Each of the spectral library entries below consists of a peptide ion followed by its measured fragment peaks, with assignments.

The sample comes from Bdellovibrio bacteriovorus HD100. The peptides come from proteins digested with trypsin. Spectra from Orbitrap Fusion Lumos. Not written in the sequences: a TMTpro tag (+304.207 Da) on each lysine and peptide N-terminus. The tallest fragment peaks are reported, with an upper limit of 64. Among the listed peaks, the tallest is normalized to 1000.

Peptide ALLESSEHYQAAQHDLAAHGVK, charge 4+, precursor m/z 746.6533
110.071 | 466 "immonium H"
226.811 | 158
226.827 | 532
230.170 | 217
233.181 | 84
258.108 | 87
262.151 | 130
294.692 | 247
305.215 | 130 "tag ion"
323.224 | 107
351.234 | 131
372.738 | 458 "y4 2+"
376.251 | 221 "b1"
386.753 | 158
388.286 | 104
436.286 | 165
443.772 | 92 "y6 2+"
450.315 | 106
451.319 | 1000 "y1"
489.334 | 189 "b2"
497.735 | 127
500.317 | 126 "y7 2+"
550.386 | 176 "y2"
567.281 | 159
586.315 | 380 "b8 2+"
587.375 | 94
588.378 | 571
599.280 | 258
602.419 | 199 "b3"
607.409 | 783 "y3"
626.348 | 143
650.680 | 139 "y15 3+"
662.327 | 637 "b15 3+"
667.849 | 196 "b9 2+"
677.358 | 188
690.685 | 125
726.059 | 597
731.876 | 261 "b10 2+"
741.384 | 249
744.466 | 371 "y4"
802.918 | 178 "b12 2+"
804.929 | 108
815.506 | 201 "y5"
816.947 | 157 "y13-NH3 2+"
818.492 | 121 "b5"
865.439 | 165
866.944 | 252 "b13 2+"
886.545 | 104 "y6"
906.989 | 234 "y14 2+"
942.158 | 100
943.477 | 172
944.461 | 79
992.989 | 189 "b15 2+"
1008.014 | 183
1034.568 | 458 "b7"
1039.017 | 344
1041.022 | 375 "b16-NH3 2+"
1114.662 | 84 "y8"
1120.565 | 100 "b18 2+"
1172.633 | 75
1305.591 | 95
1335.700 | 125
1369.607 | 95
2981.155 | 243
Reliability: very strong

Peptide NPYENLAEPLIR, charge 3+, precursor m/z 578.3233
175.119 | 81 "y1"
183.149 | 18 "internal PL-CO"
200.139 | 28
211.144 | 45 "internal PL"
226.082 | 27 "internal EN-H2O"
226.818 | 193
226.834 | 26
233.128 | 37
244.093 | 33 "internal EN"
249.673 | 25 "y4 2+"
258.658 | 47
271.176 | 42 "y2-NH3"
305.214 | 26 "tag ion"
317.680 | 55
326.192 | 146
340.189 | 45
355.070 | 23
357.068 | 23
390.166 | 22 "internal PYE"
391.261 | 35 "a1"
401.287 | 22 "y3"
404.711 | 38
418.255 | 28
419.257 | 1000 "b1"
451.319 | 27
481.312 | 58 "y4-NH3"
498.339 | 402 "y4"
516.309 | 55 "b2"
517.291 | 13
518.274 | 32
609.372 | 41 "y5-H2O"
627.381 | 144 "y5"
651.377 | 57 "a3"
679.372 | 126 "b3"
698.418 | 353 "y6"
745.370 | 26
780.419 | 17 "a4"
808.414 | 184 "b4"
811.502 | 53 "y7"
821.492 | 17
894.461 | 15 "a5"
905.432 | 17 "b5-NH3"
908.515 | 19 "y8-NH3"
922.456 | 131 "b5"
925.545 | 97 "y8"
1037.567 | 40 "y9-NH3"
1054.586 | 61 "y9"
1156.068 | 18
1265.448 | 15
Reliability: very strong